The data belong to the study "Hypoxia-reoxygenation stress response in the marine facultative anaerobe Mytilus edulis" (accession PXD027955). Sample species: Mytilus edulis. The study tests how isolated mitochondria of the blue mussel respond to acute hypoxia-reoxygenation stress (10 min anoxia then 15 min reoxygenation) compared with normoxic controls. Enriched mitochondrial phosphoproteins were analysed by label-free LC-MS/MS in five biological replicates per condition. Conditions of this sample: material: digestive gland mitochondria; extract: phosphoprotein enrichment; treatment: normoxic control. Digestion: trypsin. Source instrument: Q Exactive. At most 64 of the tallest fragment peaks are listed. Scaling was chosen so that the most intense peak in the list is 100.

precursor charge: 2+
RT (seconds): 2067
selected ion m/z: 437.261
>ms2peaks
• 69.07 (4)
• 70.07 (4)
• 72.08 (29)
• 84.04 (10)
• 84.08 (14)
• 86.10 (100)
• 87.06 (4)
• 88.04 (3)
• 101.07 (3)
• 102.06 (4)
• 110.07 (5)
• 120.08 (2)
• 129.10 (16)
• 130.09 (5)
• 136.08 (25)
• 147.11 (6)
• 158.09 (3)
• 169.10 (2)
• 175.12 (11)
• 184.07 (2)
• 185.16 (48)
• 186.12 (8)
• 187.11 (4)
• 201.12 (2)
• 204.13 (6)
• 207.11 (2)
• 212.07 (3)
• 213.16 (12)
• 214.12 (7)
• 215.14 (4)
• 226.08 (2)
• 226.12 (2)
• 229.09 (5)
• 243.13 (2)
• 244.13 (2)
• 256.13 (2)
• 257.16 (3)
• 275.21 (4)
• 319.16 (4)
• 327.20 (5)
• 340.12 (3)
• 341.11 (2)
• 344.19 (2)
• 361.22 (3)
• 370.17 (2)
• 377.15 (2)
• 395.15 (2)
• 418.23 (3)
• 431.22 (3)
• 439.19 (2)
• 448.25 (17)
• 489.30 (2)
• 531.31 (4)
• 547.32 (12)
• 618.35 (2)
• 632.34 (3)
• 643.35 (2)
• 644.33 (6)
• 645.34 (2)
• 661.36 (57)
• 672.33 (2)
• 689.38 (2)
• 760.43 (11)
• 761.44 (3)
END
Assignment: IVNVSSVR
Confidence: confident, 99%
Molecular formula: C37H68N12O12; Calculated mass: 872.5080 Da; Explained intensity: 66%; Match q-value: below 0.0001; Taxon: Mytilus edulis; Observed mass: 872.507 Da; Residues the ladder does not order: S6-V7
Peak identities: 86.10 -> imm(L/I); 661.36 -> y6; 185.16 -> a2; 72.08 -> imm(V); 448.25 -> y4; 547.32 -> y5; 213.16 -> b2; 175.12 -> y1; 760.43 -> y7; 186.12 -> int VN-CO; 214.12 -> int VN; 644.33 -> y6-NH3; 327.20 -> b3; 187.11 -> int VS; 87.06 -> imm(N); 431.22 -> y4-NH3; 257.16 -> y2-NH3; 361.22 -> y3; 158.09 -> y1-NH3; 169.10 -> int VS-H2O; 344.19 -> y3-NH3; 643.35 -> y6-H2O